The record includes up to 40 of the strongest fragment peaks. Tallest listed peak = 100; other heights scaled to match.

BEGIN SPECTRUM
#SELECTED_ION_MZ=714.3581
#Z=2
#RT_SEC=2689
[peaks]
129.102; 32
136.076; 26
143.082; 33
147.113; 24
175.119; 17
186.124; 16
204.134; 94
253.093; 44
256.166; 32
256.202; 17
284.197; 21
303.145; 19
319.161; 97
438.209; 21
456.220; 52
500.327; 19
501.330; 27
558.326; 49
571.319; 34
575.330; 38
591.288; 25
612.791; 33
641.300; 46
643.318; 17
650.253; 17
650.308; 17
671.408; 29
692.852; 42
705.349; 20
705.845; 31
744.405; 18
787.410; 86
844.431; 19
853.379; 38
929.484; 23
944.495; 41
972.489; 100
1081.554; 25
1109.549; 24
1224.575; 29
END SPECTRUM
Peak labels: y1 = 147.113, y2 = 204.134, y3 = 319.161, y4 = 456.220, y6 = 641.300, y8 = 853.379, y11++ = 643.318, b1 = 143.082, b2 = 256.166, b4 = 575.330, b6 = 787.410, b7 = 844.431, b8 = 972.489, b9 = 1109.549, b10 = 1224.575, b10++ = 612.791, y1-H2O = 129.102, y2-H2O = 186.124, y4-H2O = 438.209, a8 = 944.495, a9 = 1081.554, parent-H2O++ = 705.349, parent-NH3++ = 705.845, HD internal = 253.093, PDGQHD internal = 650.253, imm. Y = 136.076
Best candidate: [+43.0058]-VLYRPDGQHDGK - 99%
Modified residues: carbamylation on the N-terminus
Precursor mass error: +4.4 ppm
Intensity explained: 74%
From protein: Contactin-1 (CNTN1, Q12860)
Protein positions: 942-953
Species: Homo sapiens
Measured neutral mass: 1426.702 Da
Residues whose order the peaks leave open: Y3-R4, P5-D6

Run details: Sample: Homo sapiens. Conditions of this sample: clinical group: histologically normal; time: fetal; material: brain; extract: basic reversed-phase peptide fractionation; method: basic reversed-phase fractionation, LTQ Orbitrap Elite; fraction: 17. The proteins were cleaved with trypsin. Note that fragmentation was by HCD.